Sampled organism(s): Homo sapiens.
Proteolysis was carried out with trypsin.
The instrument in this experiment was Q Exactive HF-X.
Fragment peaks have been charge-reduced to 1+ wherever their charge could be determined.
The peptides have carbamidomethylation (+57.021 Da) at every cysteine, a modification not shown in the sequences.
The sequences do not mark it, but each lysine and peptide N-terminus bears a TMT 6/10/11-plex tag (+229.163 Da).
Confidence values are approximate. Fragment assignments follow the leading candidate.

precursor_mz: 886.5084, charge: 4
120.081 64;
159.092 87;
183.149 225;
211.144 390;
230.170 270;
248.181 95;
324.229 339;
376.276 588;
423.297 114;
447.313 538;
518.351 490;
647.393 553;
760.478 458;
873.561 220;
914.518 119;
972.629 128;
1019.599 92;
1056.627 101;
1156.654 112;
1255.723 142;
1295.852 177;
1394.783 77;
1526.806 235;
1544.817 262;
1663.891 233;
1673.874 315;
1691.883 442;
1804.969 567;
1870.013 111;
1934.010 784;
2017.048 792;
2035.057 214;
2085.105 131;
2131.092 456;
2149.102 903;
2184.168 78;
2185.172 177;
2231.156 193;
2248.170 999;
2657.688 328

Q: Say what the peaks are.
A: b_16 (2248.170), b_15 (2149.102), b_14-H2O (2017.048), b_13 (1934.010), y_1 (376.276), b_12 (1804.969), y_4 (647.393), y_2 (447.313), y_3 (518.351), y_5 (760.478), b_15-H2O (2131.092), b_11 (1691.883), internal PL (211.144), internal PLL (324.229), b_11-H2O (1673.874), tag ion (230.170), b_10 (1544.817), b_10-H2O (1526.806), a_11 (1663.891), internal PL-CO (183.149), y_6 (873.561), b_14 (2035.057), b_16-NH3 (2231.156), b_16-CH4SO iso1 (2185.172), y_10 (1295.852), b_7 (1255.723), b_15-CH4SO (2085.105), y_7 (972.629), internal VPLL (423.297), b_6 (1156.654), b_13-CH4SO (1870.013), b_5 (1019.599), b_16-CH4SO (2184.168), imm F (120.081)

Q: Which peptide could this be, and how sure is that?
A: {"KAVM[+15.9949]DHVSDSFLETNVPLLVLIEAAK": "99%"}

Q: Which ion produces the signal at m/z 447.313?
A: The signal at m/z 447.313 corresponds to y_2, namely the last 2 residues (AK), charge 1+.

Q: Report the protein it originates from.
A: Catenin alpha-1 (CTNNA1, P35221), residues 384 to 409.